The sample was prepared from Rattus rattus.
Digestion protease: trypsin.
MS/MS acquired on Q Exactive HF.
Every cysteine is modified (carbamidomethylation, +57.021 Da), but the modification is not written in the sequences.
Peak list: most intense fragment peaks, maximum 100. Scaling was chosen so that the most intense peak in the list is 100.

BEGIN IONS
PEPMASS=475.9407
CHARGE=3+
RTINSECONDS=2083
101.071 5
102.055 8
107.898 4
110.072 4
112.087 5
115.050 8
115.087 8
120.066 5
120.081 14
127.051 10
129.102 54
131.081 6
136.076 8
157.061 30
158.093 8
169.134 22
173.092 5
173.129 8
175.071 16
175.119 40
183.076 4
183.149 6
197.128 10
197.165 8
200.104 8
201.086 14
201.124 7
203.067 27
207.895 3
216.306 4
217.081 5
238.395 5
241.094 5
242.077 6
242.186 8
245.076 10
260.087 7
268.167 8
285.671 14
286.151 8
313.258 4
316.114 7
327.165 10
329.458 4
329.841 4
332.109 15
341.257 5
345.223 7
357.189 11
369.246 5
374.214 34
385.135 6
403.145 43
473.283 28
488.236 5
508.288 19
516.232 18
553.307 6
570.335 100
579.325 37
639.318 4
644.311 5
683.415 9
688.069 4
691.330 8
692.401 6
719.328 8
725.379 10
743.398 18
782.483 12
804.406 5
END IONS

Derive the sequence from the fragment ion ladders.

Precursor record: m/z 475.9407 | charge 3+ | neutral mass 1424.800 Da.

y ions: C-terminus first, starting mass water plus a proton (19.018):
y1 175.119: +156.101 = R
y3 374.214: +199.095 = a gap that may be A + Q (this step gives no order)
y4 473.283: +99.069 = V
y5 570.335: +97.052 = P
y6 683.415: +113.080 = L/I
y7 782.483: +99.068 = V
Subtracting the last y ion from MH+: 643.32 = a gap (residues unknown)

From a start of one proton (1.007), the b ions read from the N-terminal end:
b2 203.067: +202.060 = a gap that may be A + M, or D + S (this step gives no order)
b3 332.109: +129.042 = E
b4 403.145: +71.036 = A
b5 516.232: +113.087 = L/I
b7 743.398: +227.166 = a gap that may be K + V (this step gives no order)

Between the cleavages of b 516.232 and y 782.483, by the precursor mass: 128.10 = K

These singly charged ions give only part of the sequence: (202.060 Da)EALKVLPV(199.095 Da)R. Any L could be I.

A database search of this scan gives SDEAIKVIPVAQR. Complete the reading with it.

- SD: calculated 202.059, observed 202.060
- AQ: calculated 199.096, observed 199.095
The whole peptide comes to 1424.799 Da, against 1424.800 measured.

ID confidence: 99%
Assigned peaks: 175.119: y(1) +R, 374.214: y(3) +AQ, 473.283: y(4) +V, 570.335: y(5) +P, 285.671: y(5)(2+), 683.415: y(6) +I, 782.483: y(7) +V, 203.067: b(2) +SD, 332.109: b(3) +E, 403.145: b(4) +A, 516.232: b(5) +I, 743.398: b(7) +KV, 158.093: y(1)-17, 286.151: y(2)-17, 357.189: y(3)-17, 553.307: y(5)-17, 385.135: b(4)-18, 725.379: b(7)-18, 175.071: a(2), 488.236: a(5), 169.134: int(PV-28), 173.092: int(EA-28), 183.076: int(EA-18), 197.128: int(PV), 200.104: int(AQ), 201.086: int(EA), 217.081: int(DE-28), 242.186: int(IK), 245.076: int(DE), 268.167: int(PVA), 316.114: int(DEA), 341.257: int(IKV), 101.071: immonium Q, 102.055: immonium E, 112.087: immonium R-17